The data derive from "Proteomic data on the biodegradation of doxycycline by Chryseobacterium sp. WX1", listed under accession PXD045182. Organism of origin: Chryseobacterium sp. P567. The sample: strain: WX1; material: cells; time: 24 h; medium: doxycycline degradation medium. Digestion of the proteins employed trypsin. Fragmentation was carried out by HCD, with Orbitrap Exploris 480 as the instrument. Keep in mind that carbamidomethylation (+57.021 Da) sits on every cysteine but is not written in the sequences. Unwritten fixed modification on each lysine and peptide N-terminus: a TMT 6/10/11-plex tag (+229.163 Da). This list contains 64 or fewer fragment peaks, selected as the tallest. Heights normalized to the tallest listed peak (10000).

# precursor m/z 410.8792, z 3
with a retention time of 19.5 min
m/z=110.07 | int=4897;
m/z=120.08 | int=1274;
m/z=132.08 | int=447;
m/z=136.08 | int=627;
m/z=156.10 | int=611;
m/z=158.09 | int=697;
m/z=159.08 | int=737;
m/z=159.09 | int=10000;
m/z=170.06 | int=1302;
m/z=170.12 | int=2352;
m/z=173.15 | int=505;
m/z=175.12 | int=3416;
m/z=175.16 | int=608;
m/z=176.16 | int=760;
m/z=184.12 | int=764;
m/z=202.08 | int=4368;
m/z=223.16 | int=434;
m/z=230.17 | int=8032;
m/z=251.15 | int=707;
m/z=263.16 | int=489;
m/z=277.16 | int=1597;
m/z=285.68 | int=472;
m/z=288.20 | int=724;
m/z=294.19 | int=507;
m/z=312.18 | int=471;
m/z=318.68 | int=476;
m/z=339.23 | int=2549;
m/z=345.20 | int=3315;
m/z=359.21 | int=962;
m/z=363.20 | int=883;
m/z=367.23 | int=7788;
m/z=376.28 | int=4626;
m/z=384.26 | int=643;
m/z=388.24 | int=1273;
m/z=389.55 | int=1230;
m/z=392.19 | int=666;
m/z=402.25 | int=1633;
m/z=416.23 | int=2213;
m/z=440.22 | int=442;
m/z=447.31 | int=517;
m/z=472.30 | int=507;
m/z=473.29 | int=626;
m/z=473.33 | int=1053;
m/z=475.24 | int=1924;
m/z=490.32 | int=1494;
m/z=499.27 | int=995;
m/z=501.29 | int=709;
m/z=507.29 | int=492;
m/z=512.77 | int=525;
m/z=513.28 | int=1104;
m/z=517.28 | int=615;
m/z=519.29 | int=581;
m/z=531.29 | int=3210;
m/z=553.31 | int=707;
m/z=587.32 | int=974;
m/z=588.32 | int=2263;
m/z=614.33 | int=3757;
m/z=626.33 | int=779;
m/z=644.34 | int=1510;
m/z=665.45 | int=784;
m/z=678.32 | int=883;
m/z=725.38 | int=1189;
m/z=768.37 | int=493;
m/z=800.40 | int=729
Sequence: HWM[Oxidation]ENIR [99%]
Elemental formula: C51[13C]4H84N15[15N]O14S | Error: -1.7 ppm | Intensity explained: 52% | Bonds covered: 6 of 6 | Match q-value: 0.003 | Measured neutral mass: 1229.616 Da
Peak identities: 110.07 -> imm(H), 158.09 -> y1-NH3, 159.09 -> imm(W), 175.12 -> y1, 184.12 -> b1²⁺, 230.17 -> intact tag, 277.16 -> b2²⁺, 288.20 -> y2, 339.23 -> a1, 367.23 -> b1, 389.55 -> precursor-CH4SO³⁺, 402.25 -> y3, 513.28 -> y4-H2O, 531.29 -> y4, 553.31 -> b2, 614.33 -> y5-CH4SO, 678.32 -> y5, 800.40 -> y6-CH4SO